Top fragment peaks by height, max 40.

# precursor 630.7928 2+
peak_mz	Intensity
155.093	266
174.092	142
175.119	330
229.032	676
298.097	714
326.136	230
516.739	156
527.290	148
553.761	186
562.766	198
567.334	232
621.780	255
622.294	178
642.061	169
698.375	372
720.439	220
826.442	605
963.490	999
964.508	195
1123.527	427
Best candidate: HC[Carbamidomethyl]HQMGVVHR
ID confidence: very strong, 99%
Mods: carbamidomethylation on C2 | Chemical formula: C51H81N21O13S2 | Calculated mass: 1259.5764 Da | Error: -4.3 ppm | Bonds covered: 6 of 9 | Neutral mass: 1259.571 Da
Assigned peaks: y1 (175.119) | b2 (298.097) | y5 (567.334) | y6 (698.375) | y7 (826.442) | y8 (963.490) | y9 (1123.527)

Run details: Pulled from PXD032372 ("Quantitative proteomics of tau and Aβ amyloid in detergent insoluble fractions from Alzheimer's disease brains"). The sample was taken from Homo sapiens. Sample conditions: material: frontal cortex; clinical group: Alzheimer's disease. Proteolysis was carried out with trypsin. Setup: Orbitrap Eclipse, HCD.